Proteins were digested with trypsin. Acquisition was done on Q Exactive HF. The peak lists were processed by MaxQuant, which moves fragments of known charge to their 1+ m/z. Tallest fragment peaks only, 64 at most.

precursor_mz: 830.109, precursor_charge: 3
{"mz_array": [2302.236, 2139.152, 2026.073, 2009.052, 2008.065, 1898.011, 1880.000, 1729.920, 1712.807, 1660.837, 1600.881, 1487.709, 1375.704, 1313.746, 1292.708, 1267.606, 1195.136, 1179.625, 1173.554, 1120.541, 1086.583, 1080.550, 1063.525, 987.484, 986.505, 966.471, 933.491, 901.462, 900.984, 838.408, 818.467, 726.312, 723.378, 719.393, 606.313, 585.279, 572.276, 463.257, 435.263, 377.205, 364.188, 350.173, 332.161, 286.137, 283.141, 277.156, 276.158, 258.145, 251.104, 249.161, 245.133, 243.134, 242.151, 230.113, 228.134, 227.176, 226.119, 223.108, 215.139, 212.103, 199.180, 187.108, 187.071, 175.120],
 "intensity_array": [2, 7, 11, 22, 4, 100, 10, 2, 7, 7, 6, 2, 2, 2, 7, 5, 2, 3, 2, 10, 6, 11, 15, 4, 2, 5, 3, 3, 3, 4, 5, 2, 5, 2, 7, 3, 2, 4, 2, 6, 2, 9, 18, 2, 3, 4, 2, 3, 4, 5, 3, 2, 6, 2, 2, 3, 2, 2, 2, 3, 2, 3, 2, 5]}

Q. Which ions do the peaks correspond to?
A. 276.158: y2, 377.205: y3, 606.313: y5, 719.393: y6, 818.467: y7, 933.491: y8, 1313.746: y12, 1600.881: y14, 1729.920: y15, 900.984: y16^2, 1898.011: y17, 2026.073: y18, 2139.152: y19, 2302.236: y20, 1195.136: y21^2, 187.108: b2, 350.173: b3, 463.257: b4, 258.145: y2-H2O, 1880.000: y17-H2O, 2008.065: y18-H2O, 2009.052: y18-NH3, 332.161: b3-H2O, 435.263: a4, 199.180: int LI-CO, 212.103: int TQ-H2O, 215.139: int LT, 223.108: int SY-CO, 226.119: int QP, 227.176: int LI, 230.113: int TQ, 242.151: int LQ, 249.161: int YL-CO, 251.104: int SY, 277.156: int YL, 364.188: int SYL

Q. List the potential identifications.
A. VSYLQPAEMRPGLIDVLTQTEK (prob. 0.99)

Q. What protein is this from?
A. Ribosomal protein uS12 methylthiotransferase RimO (rimO, A0ABY3YWY8), residues 276 to 297.

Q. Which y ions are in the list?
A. y2, y3, y5, y6, y7, y8, y12, y14, y15, y16, y17, y18, y19, y20 and y21.

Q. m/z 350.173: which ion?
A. The ion b3 gives the peak at m/z 350.173; it corresponds to the first 3 residues (VSY), charge 1+.